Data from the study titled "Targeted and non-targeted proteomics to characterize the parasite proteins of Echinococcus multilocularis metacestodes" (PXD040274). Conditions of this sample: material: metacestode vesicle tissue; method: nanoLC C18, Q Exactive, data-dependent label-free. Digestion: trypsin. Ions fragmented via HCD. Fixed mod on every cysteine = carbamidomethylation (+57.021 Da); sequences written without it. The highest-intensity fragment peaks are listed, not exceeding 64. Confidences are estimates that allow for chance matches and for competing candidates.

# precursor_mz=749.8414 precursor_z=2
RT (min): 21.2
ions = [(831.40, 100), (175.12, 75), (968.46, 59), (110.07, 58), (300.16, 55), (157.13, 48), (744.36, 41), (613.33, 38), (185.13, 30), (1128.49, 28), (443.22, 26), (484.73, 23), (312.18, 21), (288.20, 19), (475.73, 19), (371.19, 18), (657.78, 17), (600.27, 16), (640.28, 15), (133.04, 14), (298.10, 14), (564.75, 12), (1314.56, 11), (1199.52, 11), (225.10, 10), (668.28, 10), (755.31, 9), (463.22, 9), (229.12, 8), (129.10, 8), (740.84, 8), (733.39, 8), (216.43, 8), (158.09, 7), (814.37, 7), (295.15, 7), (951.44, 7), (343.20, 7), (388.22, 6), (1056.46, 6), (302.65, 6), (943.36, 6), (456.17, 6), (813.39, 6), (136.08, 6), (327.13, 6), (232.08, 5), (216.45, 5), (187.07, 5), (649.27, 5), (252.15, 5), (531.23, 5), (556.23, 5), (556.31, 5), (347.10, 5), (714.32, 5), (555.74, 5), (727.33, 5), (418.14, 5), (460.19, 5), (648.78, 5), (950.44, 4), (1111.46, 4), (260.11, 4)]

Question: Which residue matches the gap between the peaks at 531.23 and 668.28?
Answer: A gap of 137.05 fits histidine (H), residue mass 137.06.

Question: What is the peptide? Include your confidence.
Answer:
1. ALDACHSMGIMHR 0.99

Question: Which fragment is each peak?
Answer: 110.07 = imm H | 133.04 = imm C(cam) | 157.13 = a2 | 158.09 = y1-NH3 | 175.12 = y1 | 185.13 = b2 | 187.07 = int. DA | 225.10 = int. HS | 229.12 = int. LD | 232.08 = int. AC | 295.15 = y2-NH3 | 298.10 = int. CH | 300.16 = b3 | 312.18 = y2 | 343.20 = a4 | 347.10 = int. DAC | 371.19 = b4 | 443.22 = y3 | 456.17 = int. ACHS | 460.19 = int. LDAC | 475.73 = y8-H2O++ | 484.73 = y8++ | 531.23 = b5 | 555.74 = y9-H2O++ | 556.23 = y9-NH3++ | 556.31 = y4 | 564.75 = y9++ | 600.27 = y10++ | 613.33 = y5 | 640.28 = a6 | 648.78 = y11-H2O++ | 649.27 = y11-NH3++ | 657.78 = y11++ | 668.28 = b6 | 714.32 = y12++ | 727.33 = y6-NH3 | 740.84 = precursor-H2O++ | 744.36 = y6 | 755.31 = b7 | 813.39 = y7-H2O | 814.37 = y7-NH3 | 831.40 = y7 | 950.44 = y8-H2O | 951.44 = y8-NH3 | 968.46 = y8 | 1056.46 = b10 | 1111.46 = y9-NH3 | 1128.49 = y9 | 1199.52 = y10 | 1314.56 = y11

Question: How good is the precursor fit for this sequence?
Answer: theoretical_mz=749.8392; error=+2.9 ppm.